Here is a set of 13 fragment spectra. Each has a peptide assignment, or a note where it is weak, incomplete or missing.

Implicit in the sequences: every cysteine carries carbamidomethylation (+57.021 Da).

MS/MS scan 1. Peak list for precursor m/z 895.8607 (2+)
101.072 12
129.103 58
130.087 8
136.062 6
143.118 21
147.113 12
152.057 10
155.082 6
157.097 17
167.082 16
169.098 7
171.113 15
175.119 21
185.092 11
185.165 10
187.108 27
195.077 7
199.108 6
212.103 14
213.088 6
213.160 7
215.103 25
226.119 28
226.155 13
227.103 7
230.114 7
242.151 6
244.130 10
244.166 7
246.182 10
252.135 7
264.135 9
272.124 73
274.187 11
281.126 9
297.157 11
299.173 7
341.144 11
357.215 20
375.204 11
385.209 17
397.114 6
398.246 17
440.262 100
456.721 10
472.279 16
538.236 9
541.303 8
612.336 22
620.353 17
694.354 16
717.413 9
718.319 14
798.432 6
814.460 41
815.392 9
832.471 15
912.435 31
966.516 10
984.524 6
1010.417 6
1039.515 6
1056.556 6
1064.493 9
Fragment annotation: [(440.262, "y4-H3PO4"), (272.124, "b3"), (912.435, "y8-H3PO4"), (187.108, "a2"), (215.103, "b2"), (175.119, "y1"), (357.215, "a4"), (385.209, "b4"), (398.246, "internal VGIQ"), (101.072, "immonium Q"), (274.187, "y2"), (244.130, "a3"), (456.721, "y8-H3PO4++"), (538.236, "y4"), (299.173, "internal GIQ"), (1010.417, "y8"), (397.114, "internal QTS(ph)")]
Leading candidate: DVGIQTS(ph)PPPT(ph)PS(ph)VR
P(correct): 75%
Lower-ranked matches: DVGIQT(ph)SPPPT(ph)PS(ph)VR (20%)

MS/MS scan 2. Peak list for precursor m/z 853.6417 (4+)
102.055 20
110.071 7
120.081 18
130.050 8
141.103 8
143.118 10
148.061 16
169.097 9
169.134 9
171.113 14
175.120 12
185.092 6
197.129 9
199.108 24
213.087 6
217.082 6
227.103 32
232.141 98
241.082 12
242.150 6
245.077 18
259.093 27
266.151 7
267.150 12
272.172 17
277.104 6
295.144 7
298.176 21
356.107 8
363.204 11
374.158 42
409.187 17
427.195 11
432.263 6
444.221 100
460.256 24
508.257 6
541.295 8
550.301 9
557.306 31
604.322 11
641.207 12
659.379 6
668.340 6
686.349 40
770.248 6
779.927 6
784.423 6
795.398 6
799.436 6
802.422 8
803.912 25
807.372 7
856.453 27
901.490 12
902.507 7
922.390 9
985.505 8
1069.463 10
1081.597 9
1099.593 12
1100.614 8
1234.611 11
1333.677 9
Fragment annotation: none
Leading candidate: no peptide assigned

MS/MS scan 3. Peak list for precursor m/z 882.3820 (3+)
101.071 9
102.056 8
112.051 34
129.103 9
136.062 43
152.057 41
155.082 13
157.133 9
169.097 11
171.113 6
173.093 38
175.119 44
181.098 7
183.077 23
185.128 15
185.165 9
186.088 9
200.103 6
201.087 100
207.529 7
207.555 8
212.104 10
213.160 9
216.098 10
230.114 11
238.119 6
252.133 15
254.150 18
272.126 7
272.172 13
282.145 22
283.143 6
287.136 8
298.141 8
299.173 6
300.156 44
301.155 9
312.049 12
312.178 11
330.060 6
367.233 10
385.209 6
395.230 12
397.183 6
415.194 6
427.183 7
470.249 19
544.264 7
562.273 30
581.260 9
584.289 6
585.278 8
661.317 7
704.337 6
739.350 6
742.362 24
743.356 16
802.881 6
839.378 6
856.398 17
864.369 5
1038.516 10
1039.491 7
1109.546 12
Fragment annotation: none
Leading candidate: no peptide assigned

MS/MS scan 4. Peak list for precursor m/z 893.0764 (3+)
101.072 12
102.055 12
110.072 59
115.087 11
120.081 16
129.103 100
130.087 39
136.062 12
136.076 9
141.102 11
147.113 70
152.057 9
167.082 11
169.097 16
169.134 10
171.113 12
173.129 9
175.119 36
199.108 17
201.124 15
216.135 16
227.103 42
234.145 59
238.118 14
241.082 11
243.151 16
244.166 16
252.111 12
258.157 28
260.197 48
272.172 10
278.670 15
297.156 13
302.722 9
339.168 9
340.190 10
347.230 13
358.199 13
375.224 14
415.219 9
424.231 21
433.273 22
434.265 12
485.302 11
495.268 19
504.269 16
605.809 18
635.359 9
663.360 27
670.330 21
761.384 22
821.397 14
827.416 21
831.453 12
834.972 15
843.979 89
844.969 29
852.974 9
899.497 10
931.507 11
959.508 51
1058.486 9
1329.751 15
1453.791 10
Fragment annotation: none
Leading candidate: not identified

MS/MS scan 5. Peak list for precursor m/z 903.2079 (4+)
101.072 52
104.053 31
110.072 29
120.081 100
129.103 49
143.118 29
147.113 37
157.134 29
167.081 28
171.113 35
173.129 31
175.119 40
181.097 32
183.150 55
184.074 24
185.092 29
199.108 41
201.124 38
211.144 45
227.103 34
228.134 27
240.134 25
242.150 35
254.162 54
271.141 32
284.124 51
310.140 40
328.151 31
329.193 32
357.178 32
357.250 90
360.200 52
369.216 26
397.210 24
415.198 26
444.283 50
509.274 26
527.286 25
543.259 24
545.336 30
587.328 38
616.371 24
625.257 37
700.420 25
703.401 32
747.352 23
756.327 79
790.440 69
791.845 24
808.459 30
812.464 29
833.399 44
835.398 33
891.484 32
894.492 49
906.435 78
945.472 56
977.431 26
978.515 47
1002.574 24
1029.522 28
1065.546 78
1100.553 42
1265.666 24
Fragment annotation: none
Leading candidate: unknown

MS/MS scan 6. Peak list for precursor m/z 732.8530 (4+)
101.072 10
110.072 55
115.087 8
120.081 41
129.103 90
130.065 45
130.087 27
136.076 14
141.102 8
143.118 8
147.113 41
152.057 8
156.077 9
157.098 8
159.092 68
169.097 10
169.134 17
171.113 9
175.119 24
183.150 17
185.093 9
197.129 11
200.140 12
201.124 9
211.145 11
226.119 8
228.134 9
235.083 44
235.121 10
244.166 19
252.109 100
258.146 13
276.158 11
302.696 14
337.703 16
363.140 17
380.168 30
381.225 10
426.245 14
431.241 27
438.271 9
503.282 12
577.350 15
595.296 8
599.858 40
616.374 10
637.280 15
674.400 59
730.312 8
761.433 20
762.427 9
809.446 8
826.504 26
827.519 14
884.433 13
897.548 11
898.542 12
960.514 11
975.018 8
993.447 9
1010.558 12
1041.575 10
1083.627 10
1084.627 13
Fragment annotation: none
Leading candidate: unassigned

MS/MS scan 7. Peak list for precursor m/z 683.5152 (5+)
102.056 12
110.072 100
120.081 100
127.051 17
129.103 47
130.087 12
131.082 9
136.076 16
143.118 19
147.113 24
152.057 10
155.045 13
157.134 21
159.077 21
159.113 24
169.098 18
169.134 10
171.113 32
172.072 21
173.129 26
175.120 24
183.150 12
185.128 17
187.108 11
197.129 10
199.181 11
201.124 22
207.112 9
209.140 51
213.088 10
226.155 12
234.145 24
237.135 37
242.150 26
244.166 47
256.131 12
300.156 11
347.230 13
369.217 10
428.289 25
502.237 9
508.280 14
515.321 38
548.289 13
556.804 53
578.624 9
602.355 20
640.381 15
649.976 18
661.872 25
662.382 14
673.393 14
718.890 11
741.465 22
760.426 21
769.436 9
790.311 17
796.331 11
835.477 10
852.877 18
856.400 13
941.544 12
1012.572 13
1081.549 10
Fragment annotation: none
Leading candidate: not identified

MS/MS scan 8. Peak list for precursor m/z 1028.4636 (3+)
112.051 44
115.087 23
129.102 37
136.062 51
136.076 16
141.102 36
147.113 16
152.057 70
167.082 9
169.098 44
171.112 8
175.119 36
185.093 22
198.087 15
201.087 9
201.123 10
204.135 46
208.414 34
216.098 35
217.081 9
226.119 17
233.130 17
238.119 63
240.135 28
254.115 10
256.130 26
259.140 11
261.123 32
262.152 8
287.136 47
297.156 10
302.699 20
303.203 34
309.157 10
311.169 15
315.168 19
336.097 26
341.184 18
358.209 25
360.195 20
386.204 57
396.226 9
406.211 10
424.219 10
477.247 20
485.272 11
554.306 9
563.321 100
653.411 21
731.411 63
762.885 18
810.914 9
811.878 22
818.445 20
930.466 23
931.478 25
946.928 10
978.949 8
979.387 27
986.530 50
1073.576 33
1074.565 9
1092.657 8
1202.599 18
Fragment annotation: none
Leading candidate: unidentified

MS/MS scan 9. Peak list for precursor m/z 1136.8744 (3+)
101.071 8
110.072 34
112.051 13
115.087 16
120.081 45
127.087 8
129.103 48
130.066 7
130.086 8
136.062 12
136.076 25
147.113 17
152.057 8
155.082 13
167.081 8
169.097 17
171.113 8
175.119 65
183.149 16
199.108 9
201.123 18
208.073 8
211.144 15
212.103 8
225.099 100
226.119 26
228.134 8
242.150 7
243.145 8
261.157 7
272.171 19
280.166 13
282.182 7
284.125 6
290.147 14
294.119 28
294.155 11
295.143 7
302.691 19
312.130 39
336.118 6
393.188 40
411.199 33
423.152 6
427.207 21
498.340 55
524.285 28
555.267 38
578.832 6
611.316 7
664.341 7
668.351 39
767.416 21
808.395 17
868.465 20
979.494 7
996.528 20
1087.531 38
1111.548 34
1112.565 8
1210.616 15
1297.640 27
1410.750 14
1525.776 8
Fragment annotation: none
Leading candidate: unknown

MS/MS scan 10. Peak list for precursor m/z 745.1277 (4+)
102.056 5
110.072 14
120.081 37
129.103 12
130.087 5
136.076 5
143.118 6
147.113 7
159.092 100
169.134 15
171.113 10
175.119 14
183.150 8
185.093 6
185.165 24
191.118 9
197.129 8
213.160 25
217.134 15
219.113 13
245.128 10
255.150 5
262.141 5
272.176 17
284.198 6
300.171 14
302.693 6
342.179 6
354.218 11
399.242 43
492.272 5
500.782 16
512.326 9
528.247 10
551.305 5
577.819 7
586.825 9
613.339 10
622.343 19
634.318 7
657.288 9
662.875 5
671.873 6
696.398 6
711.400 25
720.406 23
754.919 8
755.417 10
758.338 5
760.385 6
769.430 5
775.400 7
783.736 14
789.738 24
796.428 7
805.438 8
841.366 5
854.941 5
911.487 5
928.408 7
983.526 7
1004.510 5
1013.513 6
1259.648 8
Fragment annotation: none
Leading candidate: unassigned

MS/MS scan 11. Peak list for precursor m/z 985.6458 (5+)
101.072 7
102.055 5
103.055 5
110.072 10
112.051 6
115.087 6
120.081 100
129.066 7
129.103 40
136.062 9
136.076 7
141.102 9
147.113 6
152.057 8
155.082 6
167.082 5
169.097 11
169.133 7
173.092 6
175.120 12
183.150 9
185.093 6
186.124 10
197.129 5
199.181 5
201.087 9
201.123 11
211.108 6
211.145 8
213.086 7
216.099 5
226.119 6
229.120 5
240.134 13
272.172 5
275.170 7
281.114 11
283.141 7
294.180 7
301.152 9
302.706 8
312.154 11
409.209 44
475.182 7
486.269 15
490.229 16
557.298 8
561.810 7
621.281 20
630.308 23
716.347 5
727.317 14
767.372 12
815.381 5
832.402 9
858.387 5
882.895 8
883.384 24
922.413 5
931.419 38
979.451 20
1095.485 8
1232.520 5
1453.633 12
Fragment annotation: none
Leading candidate: not identified

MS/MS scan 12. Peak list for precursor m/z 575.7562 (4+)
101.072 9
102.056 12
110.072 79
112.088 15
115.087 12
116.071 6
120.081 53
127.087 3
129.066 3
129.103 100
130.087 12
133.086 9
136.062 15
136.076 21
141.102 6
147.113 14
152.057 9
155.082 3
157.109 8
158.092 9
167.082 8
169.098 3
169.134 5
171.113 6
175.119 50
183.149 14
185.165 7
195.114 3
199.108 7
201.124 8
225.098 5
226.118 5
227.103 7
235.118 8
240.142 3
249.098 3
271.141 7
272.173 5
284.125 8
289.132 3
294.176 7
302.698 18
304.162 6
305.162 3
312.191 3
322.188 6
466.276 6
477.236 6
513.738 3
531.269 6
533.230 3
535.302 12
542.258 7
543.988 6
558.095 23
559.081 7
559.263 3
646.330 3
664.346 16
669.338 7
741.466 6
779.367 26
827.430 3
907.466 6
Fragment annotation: none
Leading candidate: not identified

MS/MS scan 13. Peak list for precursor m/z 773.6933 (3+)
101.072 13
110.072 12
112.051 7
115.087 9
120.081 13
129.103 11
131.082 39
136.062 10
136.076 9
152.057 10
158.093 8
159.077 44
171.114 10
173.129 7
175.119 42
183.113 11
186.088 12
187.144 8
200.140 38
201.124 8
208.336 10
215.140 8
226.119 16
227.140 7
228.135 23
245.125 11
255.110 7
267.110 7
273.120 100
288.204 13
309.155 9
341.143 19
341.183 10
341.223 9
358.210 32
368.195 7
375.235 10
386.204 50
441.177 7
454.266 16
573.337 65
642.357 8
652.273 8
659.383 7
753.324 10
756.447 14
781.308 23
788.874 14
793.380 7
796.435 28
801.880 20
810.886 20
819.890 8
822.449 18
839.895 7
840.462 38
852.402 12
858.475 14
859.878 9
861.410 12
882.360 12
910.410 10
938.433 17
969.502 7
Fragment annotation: none
Leading candidate: no reliable match

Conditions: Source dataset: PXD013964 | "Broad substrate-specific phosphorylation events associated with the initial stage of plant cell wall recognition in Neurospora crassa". The sample under study is from Neurospora crassa. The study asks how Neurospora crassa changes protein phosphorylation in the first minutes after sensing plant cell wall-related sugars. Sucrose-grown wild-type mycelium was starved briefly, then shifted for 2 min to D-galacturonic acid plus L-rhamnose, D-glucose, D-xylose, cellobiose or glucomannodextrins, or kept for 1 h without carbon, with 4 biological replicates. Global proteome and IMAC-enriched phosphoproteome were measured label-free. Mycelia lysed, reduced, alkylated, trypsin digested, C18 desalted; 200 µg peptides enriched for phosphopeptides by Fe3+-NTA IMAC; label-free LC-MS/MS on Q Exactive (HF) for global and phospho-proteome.